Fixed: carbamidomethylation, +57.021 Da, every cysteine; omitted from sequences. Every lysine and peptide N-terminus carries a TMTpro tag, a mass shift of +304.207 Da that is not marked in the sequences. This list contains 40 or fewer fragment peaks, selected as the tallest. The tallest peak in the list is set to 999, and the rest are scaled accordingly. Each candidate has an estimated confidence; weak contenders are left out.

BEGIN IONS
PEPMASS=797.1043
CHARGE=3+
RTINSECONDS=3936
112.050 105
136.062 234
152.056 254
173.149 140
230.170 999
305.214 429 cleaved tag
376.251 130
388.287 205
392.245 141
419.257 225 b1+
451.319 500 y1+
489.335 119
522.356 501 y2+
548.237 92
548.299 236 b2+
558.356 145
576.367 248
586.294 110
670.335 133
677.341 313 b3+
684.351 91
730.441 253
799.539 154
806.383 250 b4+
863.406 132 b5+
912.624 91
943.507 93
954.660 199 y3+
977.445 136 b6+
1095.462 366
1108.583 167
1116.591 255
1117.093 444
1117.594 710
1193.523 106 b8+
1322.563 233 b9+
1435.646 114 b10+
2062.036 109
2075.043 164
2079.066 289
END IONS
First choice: NEEEGNSEEIKAK (firm)
Modifications: only the fixed ones; Chemical formula: C83[13C]21H172N20[15N]6O36; Monoisotopic mass: 2388.2954 Da; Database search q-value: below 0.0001; Source protein: CAAX prenyl protease 1 homolog (ZMPSTE24, O75844); Taxon: Homo sapiens

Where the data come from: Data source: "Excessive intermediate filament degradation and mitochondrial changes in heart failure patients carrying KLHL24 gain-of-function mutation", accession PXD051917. The sample material stems from Homo sapiens. Protein digestion was performed with trypsin. Mass spectrometer Orbitrap Exploris 480, fragmentation HCD.